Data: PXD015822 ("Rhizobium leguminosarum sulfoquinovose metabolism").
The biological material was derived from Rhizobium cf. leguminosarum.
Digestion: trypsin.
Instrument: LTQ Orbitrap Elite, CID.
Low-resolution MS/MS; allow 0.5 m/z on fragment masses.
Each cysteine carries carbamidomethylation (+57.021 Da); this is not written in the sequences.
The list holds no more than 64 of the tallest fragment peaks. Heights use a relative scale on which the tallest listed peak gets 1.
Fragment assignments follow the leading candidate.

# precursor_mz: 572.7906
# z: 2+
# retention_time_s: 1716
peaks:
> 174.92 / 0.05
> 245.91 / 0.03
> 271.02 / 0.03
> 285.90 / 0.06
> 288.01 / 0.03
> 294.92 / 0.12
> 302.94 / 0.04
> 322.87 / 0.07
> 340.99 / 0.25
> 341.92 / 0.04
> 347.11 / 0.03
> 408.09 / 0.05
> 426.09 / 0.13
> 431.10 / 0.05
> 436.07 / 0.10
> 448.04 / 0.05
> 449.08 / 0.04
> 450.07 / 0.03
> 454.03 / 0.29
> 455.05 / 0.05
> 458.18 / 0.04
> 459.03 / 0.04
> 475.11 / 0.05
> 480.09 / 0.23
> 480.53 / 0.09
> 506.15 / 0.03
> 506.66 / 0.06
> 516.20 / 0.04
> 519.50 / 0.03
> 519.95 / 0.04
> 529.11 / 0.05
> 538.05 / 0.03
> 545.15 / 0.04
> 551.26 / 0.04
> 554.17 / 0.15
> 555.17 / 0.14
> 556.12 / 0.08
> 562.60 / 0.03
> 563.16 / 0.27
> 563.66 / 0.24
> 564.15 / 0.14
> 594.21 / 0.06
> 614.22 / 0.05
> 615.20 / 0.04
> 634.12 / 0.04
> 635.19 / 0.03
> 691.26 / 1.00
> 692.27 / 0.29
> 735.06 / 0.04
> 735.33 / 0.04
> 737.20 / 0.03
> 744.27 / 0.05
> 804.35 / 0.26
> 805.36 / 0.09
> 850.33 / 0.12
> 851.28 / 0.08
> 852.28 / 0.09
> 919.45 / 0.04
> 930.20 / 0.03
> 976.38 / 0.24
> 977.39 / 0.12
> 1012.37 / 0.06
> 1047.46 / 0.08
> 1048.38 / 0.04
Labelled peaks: 174.92 [y1 +R] | 431.10 [y4 +GAQ] | 594.21 [y5 +Y] | 691.26 [y6 +P] | 804.35 [y7 +L] | 919.45 [y8 +D] | 976.38 [y9 +G] | 1047.46 [y10 +A] | 340.99 [b4] | 454.03 [b5 +L] | 551.26 [b6 +P] | 436.07 [b5-18] | 563.66 [precursor-18^2] | 455.05 [b5+i] | 692.27 [y6+i] | 805.36 [y7+i] | 977.39 [y9+i] | 1048.38 [y10+i]
Likeliest peptide: PAGDLPYGAQR [0.99]
PTMs: none
Chemical formula: C50H77N15O16
Calculated mass: 1143.5673 Da
Precursor error: -0.5 ppm
Neutral mass: 1143.567 Da
Specificity: one end was not made by the enzyme
Order taken from the database: G8-Q10